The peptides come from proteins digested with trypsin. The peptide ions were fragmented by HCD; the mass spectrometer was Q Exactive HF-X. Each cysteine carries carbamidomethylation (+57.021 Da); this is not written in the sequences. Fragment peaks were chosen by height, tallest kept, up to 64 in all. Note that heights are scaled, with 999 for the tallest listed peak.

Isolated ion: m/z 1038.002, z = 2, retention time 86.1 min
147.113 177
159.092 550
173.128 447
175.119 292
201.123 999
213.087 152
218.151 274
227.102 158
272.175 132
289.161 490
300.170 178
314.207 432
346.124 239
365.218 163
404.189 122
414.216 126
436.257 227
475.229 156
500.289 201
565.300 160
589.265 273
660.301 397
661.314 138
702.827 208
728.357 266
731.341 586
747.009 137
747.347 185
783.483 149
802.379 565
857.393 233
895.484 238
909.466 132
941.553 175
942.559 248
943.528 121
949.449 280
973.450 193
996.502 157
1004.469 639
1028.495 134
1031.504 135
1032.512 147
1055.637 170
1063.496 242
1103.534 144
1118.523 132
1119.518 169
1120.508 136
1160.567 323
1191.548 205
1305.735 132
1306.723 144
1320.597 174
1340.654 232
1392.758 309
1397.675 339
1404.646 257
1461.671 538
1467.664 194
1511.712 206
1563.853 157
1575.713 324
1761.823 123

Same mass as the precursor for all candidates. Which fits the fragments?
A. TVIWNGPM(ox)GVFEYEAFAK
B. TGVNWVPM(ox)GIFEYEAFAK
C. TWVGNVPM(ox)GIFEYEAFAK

A

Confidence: 0.99
Peak assignments: 147.113 = y(1) | 159.092 = imm(W) | 173.128 = a(2) | 201.123 = b(2) | 218.151 = y(2) | 272.175 = int. IW-CO | 300.170 = int. IW | 314.207 = b(3) | 365.218 = y(3) | 414.216 = int. IWN | 436.257 = y(4) | 500.289 = b(4) | 565.300 = y(5) | 702.827 = y(12)(2+) | 728.357 = y(6) | 731.341 = y(13)(2+) | 857.393 = y(7) | 1004.469 = y(8) | 1103.534 = y(9) | 1160.567 = y(10) | 1340.654 = y(12)-CH4SO | 1397.675 = y(13)-CH4SO | 1404.646 = y(12) | 1461.671 = y(13) | 1511.712 = y(14)-CH4SO | 1575.713 = y(14) | 1761.823 = y(15)
Probably mixed in: GGGLM(ox)NDGGVVNINAGSLFEQNFAAANADGGR [z=3] - 175.119 = y(1) | 289.161 = y(3) | 404.189 = y(4) | 475.229 = y(5) | 589.265 = y(6) | 660.301 = y(7) | 802.379 = y(9) | 949.449 = y(10) | 1063.496 = y(11) | 1191.548 = y(12) | 1320.597 = y(13) | 1467.664 = y(14)